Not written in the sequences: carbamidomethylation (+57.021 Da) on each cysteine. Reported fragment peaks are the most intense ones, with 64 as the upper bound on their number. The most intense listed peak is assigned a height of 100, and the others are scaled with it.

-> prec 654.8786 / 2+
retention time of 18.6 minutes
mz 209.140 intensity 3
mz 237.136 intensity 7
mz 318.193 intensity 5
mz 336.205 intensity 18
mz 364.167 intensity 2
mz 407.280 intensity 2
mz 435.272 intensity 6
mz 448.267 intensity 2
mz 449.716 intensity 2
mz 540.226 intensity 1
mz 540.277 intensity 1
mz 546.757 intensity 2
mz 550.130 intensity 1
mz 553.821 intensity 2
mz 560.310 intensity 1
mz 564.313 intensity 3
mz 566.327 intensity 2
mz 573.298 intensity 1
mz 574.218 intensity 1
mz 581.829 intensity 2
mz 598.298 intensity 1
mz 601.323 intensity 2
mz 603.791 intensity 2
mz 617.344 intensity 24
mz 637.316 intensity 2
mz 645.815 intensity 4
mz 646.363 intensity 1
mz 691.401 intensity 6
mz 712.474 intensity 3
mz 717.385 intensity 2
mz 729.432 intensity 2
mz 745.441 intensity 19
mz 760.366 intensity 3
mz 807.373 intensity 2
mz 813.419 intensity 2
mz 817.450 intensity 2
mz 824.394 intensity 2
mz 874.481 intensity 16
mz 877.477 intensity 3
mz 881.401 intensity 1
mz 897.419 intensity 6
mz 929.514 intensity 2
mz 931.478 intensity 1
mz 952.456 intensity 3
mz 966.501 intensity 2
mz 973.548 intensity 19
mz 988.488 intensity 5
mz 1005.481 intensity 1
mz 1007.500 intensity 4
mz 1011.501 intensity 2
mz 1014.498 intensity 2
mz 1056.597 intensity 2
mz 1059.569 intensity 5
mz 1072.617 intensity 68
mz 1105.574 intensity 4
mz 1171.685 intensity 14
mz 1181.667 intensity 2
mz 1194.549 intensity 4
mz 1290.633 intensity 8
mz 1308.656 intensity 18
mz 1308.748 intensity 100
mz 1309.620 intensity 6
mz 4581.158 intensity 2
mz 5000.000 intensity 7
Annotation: 617.344: y5, 745.441: y6, 874.481: y7, 973.548: y8, 1072.617: y9, 1171.685: y10, 237.136: b2, 336.205: b3, 435.272: b4, 564.313: b5, 318.193: b3-H2O, 209.140: a2, 407.280: a4, 646.363: precursor-NH3++, 1308.748: precursor
Sequences that fit:
1. HVVVEKPMTIR (prob. 0.99)
Molecular formula: C58H101N17O15S | Calculated monoisotopic mass: 1307.7384 Da | Mass error: +3.3 ppm | Explained intensity: 68% | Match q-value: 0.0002 | Order taken from the database: P7-R11

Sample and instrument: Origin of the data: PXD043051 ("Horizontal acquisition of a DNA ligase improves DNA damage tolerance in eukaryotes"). Sampled organism(s): Adineta vaga. The sample: material: whole animal soluble protein extract. The proteins were cleaved with trypsin. Tandem mass spectra were obtained on timsTOF Pro.